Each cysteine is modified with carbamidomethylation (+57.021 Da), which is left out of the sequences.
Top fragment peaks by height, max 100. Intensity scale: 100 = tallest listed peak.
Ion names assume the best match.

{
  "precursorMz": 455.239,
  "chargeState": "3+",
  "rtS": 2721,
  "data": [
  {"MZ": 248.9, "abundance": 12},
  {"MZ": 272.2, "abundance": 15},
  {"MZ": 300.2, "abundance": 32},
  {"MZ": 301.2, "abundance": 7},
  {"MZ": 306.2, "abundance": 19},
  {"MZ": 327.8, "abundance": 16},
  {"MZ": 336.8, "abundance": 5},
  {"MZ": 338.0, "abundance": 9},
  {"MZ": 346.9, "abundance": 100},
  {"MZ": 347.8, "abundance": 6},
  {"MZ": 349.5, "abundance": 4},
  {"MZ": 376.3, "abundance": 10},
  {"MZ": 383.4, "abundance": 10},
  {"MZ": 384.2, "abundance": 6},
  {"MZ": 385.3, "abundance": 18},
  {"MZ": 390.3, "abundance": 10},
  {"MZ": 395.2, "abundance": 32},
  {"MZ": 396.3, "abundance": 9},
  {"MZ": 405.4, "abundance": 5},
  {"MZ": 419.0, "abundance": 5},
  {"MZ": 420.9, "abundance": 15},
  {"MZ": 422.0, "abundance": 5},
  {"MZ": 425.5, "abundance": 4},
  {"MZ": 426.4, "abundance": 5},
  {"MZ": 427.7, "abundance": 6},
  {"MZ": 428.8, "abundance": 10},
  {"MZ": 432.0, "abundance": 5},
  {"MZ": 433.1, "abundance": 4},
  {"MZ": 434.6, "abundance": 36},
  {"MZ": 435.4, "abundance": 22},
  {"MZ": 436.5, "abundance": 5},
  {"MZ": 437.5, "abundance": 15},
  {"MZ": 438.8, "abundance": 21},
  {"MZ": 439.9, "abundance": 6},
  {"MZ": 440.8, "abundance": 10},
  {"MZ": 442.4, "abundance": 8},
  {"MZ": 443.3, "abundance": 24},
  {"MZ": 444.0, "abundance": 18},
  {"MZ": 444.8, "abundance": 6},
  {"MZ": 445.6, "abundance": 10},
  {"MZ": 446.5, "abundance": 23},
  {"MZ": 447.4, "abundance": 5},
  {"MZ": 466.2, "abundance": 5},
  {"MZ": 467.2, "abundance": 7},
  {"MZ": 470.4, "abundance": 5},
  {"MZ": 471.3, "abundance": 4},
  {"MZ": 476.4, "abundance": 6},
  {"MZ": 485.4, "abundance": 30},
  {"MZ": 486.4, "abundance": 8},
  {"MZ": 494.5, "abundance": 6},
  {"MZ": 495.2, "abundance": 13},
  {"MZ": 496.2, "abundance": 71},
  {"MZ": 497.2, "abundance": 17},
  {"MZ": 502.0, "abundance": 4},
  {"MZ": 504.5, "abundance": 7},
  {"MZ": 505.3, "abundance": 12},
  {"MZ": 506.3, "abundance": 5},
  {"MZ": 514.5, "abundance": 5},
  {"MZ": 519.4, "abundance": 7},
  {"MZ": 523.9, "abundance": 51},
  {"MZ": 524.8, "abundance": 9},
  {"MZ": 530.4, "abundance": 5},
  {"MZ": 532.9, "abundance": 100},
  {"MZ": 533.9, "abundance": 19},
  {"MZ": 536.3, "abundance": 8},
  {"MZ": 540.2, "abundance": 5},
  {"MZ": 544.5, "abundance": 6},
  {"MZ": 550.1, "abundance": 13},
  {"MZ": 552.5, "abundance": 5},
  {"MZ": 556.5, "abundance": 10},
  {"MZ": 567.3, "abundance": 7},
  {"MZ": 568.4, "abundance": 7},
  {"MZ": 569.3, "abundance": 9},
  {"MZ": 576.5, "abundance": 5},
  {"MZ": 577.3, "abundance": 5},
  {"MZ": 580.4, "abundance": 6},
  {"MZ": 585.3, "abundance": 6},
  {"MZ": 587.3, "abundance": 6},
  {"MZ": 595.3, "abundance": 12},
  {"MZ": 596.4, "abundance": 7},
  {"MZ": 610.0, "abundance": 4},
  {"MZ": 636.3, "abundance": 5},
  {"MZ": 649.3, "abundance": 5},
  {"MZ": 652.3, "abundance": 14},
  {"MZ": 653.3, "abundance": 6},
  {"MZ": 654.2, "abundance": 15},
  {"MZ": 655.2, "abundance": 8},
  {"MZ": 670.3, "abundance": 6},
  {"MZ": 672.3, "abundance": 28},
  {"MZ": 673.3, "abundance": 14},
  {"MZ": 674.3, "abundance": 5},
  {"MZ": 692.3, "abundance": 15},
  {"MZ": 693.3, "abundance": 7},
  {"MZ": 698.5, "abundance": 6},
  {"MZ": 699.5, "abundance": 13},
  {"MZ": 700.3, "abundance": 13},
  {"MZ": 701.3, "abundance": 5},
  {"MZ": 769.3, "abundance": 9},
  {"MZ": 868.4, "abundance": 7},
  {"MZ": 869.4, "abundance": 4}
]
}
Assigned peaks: 395.2 (y(3) +GYR), 496.2 (y(4) +T), 595.3 (y(5) +V), 692.3 (y(6) +P), 346.9 (y(6)++), 390.3 (y(7)++ +S), 440.8 (y(8)++ +T), 532.9 (y(10)++ +PS), 300.2 (b(2) +WL), 585.3 (b(5) +PST), 672.3 (b(6) +S), 769.3 (b(7) +P), 385.3 (b(7)++), 868.4 (b(8) +V), 434.6 (b(8)++), 485.4 (b(9)++ +T), 523.9 (y(10)-H2O++), 466.2 (b(4)-H2O), 567.3 (b(5)-H2O), 654.2 (b(6)-H2O), 327.8 (b(6)-H2O++), 376.3 (b(7)-H2O++), 272.2 (a(2)), 396.3 (y(3) isotope), 497.2 (y(4) isotope), 673.3 (b(6) isotope), 693.3 (y(6) isotope), 869.4 (b(8) isotope)
Sequence: WLPSTSPVTGYR (99%)
Elemental formula: C63H94N16O18; Theoretical neutral mass: 1362.6932 Da; Backbone bonds with an ion: 7 of 11; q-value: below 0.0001; Source protein: Fibronectin (Fn1, P11276); Protein positions: 1652-1663; Species: Mus musculus; Neutral mass: 1362.695 Da; Order taken from the database: W1-L2, P3-S4, G10-R12

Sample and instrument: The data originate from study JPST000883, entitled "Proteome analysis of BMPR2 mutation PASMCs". The sample material stems from Mus musculus. The sample: material: pulmonary artery smooth muscle cells; treatment: hypoxia. The protein sample was treated with trypsin for digestion. For these measurements the instrument was Orbitrap Fusion ETD. Fragment tolerance: 0.5 m/z.